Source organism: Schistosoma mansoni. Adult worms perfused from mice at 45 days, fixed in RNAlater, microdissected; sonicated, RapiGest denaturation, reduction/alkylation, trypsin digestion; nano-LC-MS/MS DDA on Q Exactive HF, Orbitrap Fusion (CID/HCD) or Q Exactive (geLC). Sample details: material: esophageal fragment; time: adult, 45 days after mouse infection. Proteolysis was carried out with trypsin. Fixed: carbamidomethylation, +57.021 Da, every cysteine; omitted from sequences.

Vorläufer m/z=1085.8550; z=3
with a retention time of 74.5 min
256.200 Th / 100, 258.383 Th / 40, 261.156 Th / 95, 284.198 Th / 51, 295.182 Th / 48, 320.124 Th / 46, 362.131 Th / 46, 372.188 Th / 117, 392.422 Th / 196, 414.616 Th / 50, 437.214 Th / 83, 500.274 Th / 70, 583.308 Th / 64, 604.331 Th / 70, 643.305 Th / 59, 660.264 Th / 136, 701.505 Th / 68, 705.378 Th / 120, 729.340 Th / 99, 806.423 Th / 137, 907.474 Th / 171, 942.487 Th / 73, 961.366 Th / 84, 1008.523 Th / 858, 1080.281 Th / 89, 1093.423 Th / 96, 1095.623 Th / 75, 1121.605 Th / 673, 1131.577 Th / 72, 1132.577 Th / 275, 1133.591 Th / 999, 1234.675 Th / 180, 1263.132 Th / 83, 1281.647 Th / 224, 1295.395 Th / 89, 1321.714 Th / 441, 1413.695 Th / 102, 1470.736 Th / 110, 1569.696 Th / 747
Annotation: 261.156: y2 | 604.331: y5 | 705.378: y6 | 806.423: y7 | 907.474: y8 | 1008.523: y9 | 1121.605: y10 | 1321.714: y12 | 729.340: b6 | 372.188: y3-H2O | 320.124: int(DFG) | 500.274: int(KEEI) | 660.264: int(PFANDD)
Candidate peptides:
* DNKEEINPFANDDFGDISIITTTTTIENK (prob. 90%)
Modifications: none; Elemental formula: C140H219N35O54; Mass error: -1.1 ppm; Cleavages seen: 9 of 28; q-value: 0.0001; Neutral mass: 3254.543 Da; Residues the ladder does not order: D1-I6, N7-I17, S18-I19, T25-E27, N28-K29